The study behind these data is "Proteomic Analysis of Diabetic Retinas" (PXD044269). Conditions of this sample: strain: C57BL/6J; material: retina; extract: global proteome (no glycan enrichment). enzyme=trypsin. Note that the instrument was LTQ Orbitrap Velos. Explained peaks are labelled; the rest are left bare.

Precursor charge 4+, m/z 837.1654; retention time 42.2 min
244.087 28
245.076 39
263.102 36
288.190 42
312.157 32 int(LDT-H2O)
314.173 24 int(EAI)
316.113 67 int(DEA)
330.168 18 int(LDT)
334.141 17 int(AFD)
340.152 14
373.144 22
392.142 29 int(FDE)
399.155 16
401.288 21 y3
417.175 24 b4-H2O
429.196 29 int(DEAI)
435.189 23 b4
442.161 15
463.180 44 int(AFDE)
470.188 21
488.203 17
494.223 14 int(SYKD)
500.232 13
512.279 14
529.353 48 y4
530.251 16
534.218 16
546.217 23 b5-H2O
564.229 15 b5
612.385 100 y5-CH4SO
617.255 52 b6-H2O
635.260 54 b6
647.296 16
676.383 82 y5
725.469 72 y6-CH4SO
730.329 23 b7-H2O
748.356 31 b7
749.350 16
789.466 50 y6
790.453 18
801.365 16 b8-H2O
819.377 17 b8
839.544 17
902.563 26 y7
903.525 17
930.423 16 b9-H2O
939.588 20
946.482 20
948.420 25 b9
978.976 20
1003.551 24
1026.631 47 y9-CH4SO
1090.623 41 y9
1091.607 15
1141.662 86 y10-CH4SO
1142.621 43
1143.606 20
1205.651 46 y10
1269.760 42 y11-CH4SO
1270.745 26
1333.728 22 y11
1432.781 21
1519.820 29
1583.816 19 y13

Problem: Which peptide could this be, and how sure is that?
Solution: {"TAFDEAIAELDTLNEESYKDSTLIM(+15.99)QLLR": "99%"}

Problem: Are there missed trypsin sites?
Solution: The sequence shows 1: after K19.

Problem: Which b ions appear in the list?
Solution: b4, b5, b6, b7, b8 and b9.

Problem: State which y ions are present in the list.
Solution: y3, y4, y5, y6, y7, y9, y10, y11 and y13.